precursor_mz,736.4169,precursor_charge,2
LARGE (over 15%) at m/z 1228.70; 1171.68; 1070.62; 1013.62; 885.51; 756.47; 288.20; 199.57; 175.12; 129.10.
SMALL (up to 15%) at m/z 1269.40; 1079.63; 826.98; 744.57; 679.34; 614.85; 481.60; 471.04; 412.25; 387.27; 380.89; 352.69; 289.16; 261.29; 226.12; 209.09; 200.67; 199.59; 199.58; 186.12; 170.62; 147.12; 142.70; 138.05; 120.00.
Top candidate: DKGTGKEQQIVIR
Confidence in the match: 0.99
Next best: none
Calculated monoisotopic mass: 1470.8154 Da | Precursor mass error: +2.6 ppm | Precursor neutral mass: 1470.819 Da
Peaks accounted for: 175.12 is y1 | 288.20 is y2 | 387.27 is y3 | 756.47 is y6 | 885.51 is y7 | 1070.62 is y9 | 1171.68 is y10 | 1228.70 is y11 | 614.85 is y11++ | 226.12 is b2-H2O | 186.12 is int KG

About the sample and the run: The specimen is from Schistosoma mansoni. The sample: material: esophageal fragment; time: adult, 45 days after mouse infection. Protease used: trypsin.